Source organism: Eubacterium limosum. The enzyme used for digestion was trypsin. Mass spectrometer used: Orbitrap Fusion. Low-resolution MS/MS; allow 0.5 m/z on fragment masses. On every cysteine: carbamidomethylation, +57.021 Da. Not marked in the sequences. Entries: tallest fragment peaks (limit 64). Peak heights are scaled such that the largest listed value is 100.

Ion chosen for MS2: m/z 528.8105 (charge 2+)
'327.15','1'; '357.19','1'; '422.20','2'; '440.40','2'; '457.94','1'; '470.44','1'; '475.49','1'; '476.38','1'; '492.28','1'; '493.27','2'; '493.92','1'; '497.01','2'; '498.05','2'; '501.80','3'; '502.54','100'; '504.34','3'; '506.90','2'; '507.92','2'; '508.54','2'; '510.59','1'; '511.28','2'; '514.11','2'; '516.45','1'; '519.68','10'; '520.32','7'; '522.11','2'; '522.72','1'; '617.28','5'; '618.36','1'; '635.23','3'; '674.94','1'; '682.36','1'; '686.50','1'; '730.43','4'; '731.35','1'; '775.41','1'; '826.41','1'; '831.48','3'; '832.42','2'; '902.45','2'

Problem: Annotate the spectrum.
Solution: 519.68 p-H2O²⁺, 617.28 y5, 618.36 y5 M+1, 730.43 y6, 731.35 y6 M+1, 831.48 y7, 832.42 y7 M+1, 902.45 y8

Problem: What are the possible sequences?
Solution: GPATIM[+15.9949]LPLK (99%)

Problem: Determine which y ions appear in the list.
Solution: y5, y6, y7 and y8.

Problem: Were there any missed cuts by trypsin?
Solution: Zero missed sites.